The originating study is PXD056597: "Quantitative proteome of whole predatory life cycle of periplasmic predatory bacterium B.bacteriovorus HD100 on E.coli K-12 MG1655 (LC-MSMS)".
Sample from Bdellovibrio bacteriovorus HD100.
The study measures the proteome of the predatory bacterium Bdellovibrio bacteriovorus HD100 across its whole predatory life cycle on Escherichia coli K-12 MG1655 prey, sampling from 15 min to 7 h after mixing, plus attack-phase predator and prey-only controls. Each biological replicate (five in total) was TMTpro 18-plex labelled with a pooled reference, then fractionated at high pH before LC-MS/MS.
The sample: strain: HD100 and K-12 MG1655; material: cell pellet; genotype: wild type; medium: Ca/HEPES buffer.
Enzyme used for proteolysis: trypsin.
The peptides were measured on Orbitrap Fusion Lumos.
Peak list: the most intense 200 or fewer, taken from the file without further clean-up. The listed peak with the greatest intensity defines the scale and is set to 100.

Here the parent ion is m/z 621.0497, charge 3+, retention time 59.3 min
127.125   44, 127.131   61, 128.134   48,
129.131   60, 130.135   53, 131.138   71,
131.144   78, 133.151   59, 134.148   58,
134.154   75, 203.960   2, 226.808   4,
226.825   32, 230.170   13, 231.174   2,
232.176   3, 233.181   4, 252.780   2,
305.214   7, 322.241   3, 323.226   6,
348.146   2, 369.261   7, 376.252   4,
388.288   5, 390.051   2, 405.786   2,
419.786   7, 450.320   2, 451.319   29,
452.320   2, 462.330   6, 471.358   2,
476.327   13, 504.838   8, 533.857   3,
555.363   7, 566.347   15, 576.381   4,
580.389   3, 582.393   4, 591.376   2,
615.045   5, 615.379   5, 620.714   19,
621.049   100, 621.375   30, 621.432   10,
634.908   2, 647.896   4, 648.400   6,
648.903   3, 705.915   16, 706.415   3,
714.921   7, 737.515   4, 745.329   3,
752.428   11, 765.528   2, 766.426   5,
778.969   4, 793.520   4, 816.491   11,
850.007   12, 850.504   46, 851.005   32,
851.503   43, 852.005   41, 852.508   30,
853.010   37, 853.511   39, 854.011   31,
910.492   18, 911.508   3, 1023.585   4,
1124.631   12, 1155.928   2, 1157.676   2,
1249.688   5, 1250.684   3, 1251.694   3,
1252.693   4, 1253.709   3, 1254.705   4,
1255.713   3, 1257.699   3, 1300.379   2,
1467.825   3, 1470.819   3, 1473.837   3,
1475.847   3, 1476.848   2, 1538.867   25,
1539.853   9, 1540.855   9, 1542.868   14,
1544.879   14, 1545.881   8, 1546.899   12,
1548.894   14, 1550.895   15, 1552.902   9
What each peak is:
451.319,y1+ +K(tmtpro)
566.347,y2+ +D
752.428,y3+ +W
910.492,y5+ +GT
1023.585,y6+ +L
1124.631,y7+ +T
737.515,b1+ +(tmtpro)-K(tmtpro)
369.261,b1++
419.786,b2++ +T
476.327,b3++ +L
504.838,b4++ +G
555.363,b5++ +T
648.400,b6++ +W
705.915,b7++ +D
615.045,precursor-H2O+++
621.049,precursor+++
305.214,whole tag
127.125,tag reporter
127.131,tag reporter
128.134,tag reporter
129.131,tag reporter
130.135,tag reporter
131.138,tag reporter
131.144,tag reporter
133.151,tag reporter
134.148,tag reporter
134.154,tag reporter
452.320,y1+ M+1
615.379,precursor-H2O+++ M+1
648.903,b6++ M+1
706.415,b7++ M+1
Leading candidate: (tmtpro)-K(tmtpro)TLGTWDK(tmtpro)
Confidence: 0.99
Modifications: a TMTpro tag on the N-terminus, a TMTpro tag on K1 and a TMTpro tag on K8; Chemical formula: C67[13C]21H144N14[15N]6O22; Theoretical neutral mass: 1860.1291 Da; Explained intensity: 56%; Cleavages seen: 7 of 7; Protein's organism: Bdellovibrio bacteriovorus; Precursor neutral mass: 1860.127 Da; Order not shown by the fragments: none